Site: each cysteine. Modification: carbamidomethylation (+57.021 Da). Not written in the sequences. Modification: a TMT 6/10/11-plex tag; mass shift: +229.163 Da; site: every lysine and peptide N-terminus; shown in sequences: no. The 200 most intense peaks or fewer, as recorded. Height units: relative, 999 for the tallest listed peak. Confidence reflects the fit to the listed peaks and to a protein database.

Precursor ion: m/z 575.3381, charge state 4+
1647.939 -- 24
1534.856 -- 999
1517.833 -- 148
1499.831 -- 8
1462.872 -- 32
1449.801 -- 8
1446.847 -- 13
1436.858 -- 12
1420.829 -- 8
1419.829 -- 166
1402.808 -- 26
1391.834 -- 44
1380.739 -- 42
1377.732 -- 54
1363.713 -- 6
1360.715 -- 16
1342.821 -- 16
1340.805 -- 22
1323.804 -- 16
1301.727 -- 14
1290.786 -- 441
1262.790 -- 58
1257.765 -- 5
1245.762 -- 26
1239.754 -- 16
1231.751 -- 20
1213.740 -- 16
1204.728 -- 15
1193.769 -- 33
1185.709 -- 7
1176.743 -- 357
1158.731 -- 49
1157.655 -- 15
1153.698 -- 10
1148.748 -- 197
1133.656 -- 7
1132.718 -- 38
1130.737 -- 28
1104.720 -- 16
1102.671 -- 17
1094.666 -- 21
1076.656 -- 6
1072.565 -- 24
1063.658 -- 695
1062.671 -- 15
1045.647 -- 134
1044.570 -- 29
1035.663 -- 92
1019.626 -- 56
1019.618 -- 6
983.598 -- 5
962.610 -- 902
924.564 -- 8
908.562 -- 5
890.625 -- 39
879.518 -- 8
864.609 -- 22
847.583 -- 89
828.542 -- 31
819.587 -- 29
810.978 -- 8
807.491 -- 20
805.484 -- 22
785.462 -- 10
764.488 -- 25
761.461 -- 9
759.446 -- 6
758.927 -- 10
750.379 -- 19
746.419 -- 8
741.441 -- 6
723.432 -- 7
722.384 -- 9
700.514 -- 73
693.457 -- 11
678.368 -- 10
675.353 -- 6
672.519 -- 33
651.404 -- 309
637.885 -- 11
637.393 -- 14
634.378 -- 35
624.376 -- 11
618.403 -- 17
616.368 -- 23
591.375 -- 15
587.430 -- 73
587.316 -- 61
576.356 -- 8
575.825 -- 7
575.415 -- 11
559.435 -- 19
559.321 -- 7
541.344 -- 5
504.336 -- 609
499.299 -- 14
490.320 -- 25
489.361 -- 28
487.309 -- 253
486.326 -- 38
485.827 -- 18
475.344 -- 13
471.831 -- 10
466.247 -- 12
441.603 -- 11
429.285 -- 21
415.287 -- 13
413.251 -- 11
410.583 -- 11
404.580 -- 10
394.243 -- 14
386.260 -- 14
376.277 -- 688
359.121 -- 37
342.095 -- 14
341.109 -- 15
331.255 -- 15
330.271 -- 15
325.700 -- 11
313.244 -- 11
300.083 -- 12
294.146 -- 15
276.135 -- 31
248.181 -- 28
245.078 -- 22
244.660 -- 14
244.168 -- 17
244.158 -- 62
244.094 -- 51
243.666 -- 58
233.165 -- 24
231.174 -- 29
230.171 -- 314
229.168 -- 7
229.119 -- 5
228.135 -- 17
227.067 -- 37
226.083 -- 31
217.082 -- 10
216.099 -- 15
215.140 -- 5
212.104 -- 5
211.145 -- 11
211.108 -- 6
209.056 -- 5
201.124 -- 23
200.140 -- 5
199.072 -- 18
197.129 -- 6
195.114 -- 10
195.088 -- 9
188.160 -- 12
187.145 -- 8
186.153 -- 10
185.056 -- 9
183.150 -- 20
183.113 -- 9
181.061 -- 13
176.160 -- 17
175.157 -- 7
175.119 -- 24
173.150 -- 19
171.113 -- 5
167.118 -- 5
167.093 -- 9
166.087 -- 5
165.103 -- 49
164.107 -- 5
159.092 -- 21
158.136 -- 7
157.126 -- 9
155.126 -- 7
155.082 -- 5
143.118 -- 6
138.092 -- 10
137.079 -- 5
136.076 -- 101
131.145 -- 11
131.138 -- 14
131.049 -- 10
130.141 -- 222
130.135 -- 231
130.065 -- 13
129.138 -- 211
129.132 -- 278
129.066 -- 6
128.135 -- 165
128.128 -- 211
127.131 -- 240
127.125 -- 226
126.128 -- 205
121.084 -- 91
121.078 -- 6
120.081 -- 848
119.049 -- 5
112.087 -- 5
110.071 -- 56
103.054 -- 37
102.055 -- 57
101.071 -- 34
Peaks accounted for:
y1 +K	376.277
y2 +Q	504.336
y3 +F	651.404
y4 +L	764.488
y5 +D	879.518
b1 +K	587.430
b2 +L	700.514
b3 +F	847.583
b4 +D	962.610
b5 +T	1063.658
b6 +L	1176.743
b7 +N	1290.786
b8 +E	1419.829
b9 +D	1534.856
b10 +L	1647.939
y2-H2O	486.326
y2-NH3	487.309
y2-NH3(2+)	244.158
y3-NH3	634.378
b3-H2O(2+)	415.287
b5-H2O	1045.647
b6-H2O	1158.731
b8-NH3	1402.808
b9-NH3	1517.833
b9-H2O(2+)	758.927
a1	559.435
a2	672.519
a3	819.587
a5	1035.663
a6	1148.748
a7	1262.790
a8	1391.834
int TL-CO	187.145
int TL-H2O	197.129
int DT-H2O	199.072
int LN-CO	200.140
int DL-CO	201.124
int TL	215.140
int NE-CO	216.099
int DT	217.082
int NE-H2O	226.083
int ED-H2O	227.067
int LN	228.135
int DL	229.119
int NE	244.094
int ED	245.078
int FQ	276.135
int NED-H2O	341.109
int NED	359.121
Q immonium	101.071
E immonium	102.055
F immonium	120.081
tag ion	230.171
reporter	126.128
reporter	127.125
reporter	127.131
reporter	128.128
reporter	128.135
reporter	129.132
reporter	129.138
reporter	130.135
reporter	130.141
reporter	131.138
reporter	131.145
F immonium M+1	121.084
tag ion M+1	231.174
y2-NH3(2+) M+1	244.660
b8 M+1	1420.829
Sequence: KLFDTLNEDLFQK (confident)
Modifications: only the fixed ones; Formula: C98[13C]12H175N20[15N]3O29; Calculated mass: 2297.3240 Da; Share of listed intensity explained: 83%; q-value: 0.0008; Protein match: Heat shock 70 kDa protein 13 (HSPA13, P48723); Protein positions: 368-380; Measured neutral mass: 2297.323 Da; Stretches of unproven order: none

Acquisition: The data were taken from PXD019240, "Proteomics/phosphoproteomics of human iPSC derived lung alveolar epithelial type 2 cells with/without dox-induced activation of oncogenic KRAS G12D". Source organism: Homo sapiens. The sample: strain: iPSC line with NKX2-1 GFP and SFTPC tdTomato reporters; material: iPSC-derived alveolar epithelial type 2 cells; genotype: doxycycline-inducible KRAS G12D in AAVS1; extract: whole proteome; tmt mix: doxycycline vs vehicle. Proteolysis was carried out with trypsin. Measurements were performed with Q Exactive HF-X as the instrument. Multiply charged fragments may be listed at their singly charged m/z, since the data were charge-deconvoluted.